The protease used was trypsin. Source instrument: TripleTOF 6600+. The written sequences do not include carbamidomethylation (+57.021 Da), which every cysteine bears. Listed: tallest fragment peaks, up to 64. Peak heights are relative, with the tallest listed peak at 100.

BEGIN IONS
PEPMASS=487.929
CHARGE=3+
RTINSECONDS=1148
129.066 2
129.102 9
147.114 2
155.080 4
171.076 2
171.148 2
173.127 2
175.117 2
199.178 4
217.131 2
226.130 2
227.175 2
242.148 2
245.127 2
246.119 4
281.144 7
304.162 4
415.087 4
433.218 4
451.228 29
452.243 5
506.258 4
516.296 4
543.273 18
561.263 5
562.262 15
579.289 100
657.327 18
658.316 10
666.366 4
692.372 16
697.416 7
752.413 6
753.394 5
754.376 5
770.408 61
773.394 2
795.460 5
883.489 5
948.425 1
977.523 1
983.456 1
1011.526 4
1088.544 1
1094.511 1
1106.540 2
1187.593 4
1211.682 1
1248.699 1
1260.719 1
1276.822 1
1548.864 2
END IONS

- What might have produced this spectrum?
  NLKEGDIIQFER - 0.99

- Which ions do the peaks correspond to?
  [(579.289, "y4"), (770.408, "b7"), (451.228, "y3"), (657.327, "b6"), (692.372, "y5"), (562.262, "y4-NH3"), (281.144, "y4-H2O^2"), (883.489, "b8"), (304.162, "y2"), (433.218, "y3-H2O"), (175.117, "y1"), (227.175, "internal-II"), (242.148, "internal-IQ"), (1106.540, "y9"), (977.523, "y8"), (1088.544, "y9-H2O")]

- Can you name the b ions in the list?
  b6, b7 and b8.